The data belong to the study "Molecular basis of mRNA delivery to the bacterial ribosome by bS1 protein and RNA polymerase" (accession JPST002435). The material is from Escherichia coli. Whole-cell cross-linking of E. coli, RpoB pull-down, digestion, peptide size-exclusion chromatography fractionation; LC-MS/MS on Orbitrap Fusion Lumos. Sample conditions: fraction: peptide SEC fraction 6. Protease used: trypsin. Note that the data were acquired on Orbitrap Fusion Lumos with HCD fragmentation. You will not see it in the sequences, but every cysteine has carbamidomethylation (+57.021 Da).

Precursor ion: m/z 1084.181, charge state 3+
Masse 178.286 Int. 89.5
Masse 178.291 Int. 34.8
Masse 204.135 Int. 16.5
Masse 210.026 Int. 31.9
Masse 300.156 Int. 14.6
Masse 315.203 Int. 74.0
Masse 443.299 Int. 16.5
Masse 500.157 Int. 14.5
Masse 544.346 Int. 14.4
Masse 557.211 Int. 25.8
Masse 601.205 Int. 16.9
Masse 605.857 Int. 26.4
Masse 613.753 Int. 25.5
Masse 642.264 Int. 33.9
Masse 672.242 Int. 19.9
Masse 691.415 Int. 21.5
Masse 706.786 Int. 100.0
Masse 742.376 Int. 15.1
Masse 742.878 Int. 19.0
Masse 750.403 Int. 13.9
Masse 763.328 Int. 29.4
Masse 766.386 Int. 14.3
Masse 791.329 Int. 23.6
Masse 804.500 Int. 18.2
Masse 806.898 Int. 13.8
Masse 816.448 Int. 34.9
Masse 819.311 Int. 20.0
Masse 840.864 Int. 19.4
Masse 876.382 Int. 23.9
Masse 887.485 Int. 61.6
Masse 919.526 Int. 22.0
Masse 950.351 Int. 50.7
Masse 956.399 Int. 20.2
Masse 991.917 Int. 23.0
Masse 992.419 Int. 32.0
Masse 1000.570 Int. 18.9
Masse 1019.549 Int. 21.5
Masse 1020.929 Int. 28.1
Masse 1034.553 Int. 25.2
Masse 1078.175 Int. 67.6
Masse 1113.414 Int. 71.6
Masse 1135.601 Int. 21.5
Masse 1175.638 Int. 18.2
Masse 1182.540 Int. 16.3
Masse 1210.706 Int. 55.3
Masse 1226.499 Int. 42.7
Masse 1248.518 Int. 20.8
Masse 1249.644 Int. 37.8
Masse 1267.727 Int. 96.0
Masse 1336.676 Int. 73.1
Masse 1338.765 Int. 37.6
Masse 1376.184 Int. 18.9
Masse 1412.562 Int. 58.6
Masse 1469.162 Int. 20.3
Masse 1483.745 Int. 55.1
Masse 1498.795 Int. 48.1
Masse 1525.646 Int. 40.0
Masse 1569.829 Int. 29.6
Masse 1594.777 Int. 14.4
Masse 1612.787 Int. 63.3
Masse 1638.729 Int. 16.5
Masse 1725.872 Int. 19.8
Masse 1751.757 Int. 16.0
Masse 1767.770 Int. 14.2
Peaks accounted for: 300.156 = internal LGE | 315.203 = y3 | 443.299 = y4 | 500.157 = b4 | 544.346 = y5 | 557.211 = b9++ | 601.205 = b5 | 613.753 = b10++ | 642.264 = b11++ | 672.242 = b6 | 691.415 = y6 | 706.786 = b12++ | 742.376 = y13++ | 742.878 = y13++ iso1 | 763.328 = b13++ | 804.500 = y7 | 806.898 = y14++ | 819.311 = b7 | 919.526 = y8 | 950.351 = b8 | 1034.553 = y9 | 1078.175 = precursor-H2O+++ | 1113.414 = b9 | 1135.601 = y10 | 1226.499 = b10 | 1249.644 = y11 | 1336.676 = y12 | 1376.184 = y24++ | 1412.562 = b12 | 1483.745 = y13 | 1525.646 = b13 | 1594.777 = y14-H2O | 1612.787 = y14 | 1638.729 = b14 | 1725.872 = y15 | 1767.770 = b15
Candidate: CSDHTAFMYLGELIEFSNTDDLFTKPAK (prob. 99%)
Share of listed intensity explained: 57%
Cleavages seen: 22 of 27
Neutral mass: 3249.521 Da
Residues whose order the peaks leave open: C1-H4, P26-K28